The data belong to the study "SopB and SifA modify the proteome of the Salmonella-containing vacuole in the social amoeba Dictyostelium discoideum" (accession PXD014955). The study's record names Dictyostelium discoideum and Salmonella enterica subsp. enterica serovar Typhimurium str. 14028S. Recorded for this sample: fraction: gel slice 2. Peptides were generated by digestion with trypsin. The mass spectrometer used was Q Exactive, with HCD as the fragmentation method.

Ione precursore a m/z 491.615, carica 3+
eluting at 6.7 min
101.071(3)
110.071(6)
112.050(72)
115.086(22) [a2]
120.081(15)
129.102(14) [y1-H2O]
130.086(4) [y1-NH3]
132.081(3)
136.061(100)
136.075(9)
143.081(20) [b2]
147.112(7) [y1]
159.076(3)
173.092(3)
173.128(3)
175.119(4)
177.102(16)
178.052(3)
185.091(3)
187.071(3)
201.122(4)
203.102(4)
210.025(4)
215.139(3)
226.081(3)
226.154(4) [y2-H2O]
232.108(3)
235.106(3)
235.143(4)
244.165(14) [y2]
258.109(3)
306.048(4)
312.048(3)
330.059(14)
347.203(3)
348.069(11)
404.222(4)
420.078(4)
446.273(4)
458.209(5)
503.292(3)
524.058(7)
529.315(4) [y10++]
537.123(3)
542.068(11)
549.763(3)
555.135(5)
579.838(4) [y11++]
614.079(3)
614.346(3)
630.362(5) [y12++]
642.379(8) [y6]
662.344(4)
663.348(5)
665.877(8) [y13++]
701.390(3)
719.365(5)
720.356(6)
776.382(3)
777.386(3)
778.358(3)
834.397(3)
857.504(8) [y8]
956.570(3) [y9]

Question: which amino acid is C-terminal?
The residue is lysine (K).

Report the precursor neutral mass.
(m/z − 1.00728) × 3 = 1471.823 Da.

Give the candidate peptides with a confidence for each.
1. AAATTTVSKPTSLPK, probability 0.99

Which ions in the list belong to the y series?
y1, y2, y6, y8, y9, y10, y11, y12 and y13.